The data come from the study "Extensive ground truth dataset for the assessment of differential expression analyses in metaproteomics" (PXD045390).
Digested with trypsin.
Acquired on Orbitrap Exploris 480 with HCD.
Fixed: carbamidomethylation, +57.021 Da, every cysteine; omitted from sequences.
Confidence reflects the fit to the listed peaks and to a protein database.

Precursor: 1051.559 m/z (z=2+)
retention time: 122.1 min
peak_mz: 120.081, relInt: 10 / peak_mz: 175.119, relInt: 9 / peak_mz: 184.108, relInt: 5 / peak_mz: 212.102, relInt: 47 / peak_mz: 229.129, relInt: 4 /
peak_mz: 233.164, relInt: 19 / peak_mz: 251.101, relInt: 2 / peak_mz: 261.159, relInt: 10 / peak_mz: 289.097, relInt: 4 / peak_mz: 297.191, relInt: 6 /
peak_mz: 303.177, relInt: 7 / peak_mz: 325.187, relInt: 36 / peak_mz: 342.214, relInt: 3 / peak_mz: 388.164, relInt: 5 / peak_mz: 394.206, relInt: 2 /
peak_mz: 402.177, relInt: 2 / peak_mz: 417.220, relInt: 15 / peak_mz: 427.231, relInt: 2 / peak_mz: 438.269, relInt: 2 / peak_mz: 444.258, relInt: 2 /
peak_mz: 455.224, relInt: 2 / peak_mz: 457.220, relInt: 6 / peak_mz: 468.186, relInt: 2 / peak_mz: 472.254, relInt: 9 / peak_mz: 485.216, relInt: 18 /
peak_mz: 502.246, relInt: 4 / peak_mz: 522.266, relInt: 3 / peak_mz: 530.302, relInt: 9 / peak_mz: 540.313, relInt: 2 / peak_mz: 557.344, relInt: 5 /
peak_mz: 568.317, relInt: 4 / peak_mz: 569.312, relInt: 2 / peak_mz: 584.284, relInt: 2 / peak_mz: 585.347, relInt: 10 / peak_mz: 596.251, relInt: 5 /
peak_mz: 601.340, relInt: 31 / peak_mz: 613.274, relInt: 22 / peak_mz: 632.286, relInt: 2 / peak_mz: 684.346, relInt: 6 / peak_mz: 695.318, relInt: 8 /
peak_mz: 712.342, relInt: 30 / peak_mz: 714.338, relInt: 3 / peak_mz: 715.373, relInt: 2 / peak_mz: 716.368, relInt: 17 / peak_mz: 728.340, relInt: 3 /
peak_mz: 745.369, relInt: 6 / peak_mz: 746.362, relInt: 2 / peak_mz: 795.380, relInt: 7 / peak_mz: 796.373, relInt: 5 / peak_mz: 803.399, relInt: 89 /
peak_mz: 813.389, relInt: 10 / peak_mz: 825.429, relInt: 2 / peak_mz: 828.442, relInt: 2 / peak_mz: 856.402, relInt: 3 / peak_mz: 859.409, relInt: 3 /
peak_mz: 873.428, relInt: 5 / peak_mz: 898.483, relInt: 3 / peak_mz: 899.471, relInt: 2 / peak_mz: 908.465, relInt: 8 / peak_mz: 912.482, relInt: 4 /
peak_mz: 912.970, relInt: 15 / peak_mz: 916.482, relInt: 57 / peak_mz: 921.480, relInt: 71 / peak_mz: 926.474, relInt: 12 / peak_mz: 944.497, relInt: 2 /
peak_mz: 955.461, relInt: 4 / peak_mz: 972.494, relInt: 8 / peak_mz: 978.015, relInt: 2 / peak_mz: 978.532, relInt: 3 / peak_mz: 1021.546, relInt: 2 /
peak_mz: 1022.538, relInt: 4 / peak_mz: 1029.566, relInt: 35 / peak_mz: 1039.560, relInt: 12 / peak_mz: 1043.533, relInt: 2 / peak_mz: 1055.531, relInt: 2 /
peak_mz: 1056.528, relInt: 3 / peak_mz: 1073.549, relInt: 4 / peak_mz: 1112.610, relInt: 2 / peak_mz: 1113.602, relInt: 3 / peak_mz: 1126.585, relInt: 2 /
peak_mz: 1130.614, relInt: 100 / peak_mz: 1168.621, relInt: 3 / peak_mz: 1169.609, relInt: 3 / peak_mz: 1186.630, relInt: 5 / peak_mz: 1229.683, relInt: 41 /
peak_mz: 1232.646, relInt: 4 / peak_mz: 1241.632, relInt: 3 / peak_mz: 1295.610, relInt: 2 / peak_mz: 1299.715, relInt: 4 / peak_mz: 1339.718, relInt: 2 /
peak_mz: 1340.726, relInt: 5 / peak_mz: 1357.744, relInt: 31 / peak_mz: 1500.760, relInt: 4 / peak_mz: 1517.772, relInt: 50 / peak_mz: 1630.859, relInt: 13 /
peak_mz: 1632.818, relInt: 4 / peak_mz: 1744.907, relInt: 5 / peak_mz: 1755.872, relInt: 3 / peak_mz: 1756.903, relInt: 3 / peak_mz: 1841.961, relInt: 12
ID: FLPNLCQVTLISDALNQR
Estimated confidence: near certain
Close rivals: n/a
Mods: only the fixed ones
Matched intensity: 83%
Backbone bonds with an ion: 17 of 17
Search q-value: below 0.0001
Fragment matches:
120.081 → F immonium
175.119 → y1
184.108 → internal-PN-CO
212.102 → internal-PN
233.164 → a2
261.159 → b2
289.097 → internal-CQ
303.177 → y2
325.187 → internal-LPN
388.164 → internal-NLC
402.177 → internal-LCQ
417.220 → y3
427.231 → internal-ALNQ
438.269 → internal-LPNL
444.258 → a4
455.224 → b4-NH3
472.254 → b4
485.216 → internal-PNLC
530.302 → y4
568.317 → b5-NH3
601.340 → y5
613.274 → internal-PNLCQ
712.342 → internal-PNLCQV
716.368 → y6
728.340 → b6-NH3
745.369 → b6
803.399 → y7
856.402 → b7-NH3
873.428 → b7
912.482 → y16-H2O++
912.970 → y16-NH3++
916.482 → y8
921.480 → y16++
944.497 → a8
955.461 → b8-NH3
972.494 → b8
978.015 → y17++
1029.566 → y9
1055.531 → b9-H2O
1056.528 → b9-H2O isotope
1073.549 → b9
1112.610 → y10-H2O
1130.614 → y10
1168.621 → b10-H2O
1169.609 → b10-NH3
1186.630 → b10
1229.683 → y11
1299.715 → b11
1340.726 → y12-NH3
1357.744 → y12
1517.772 → y13
1630.859 → y14
1744.907 → y15
1841.961 → y16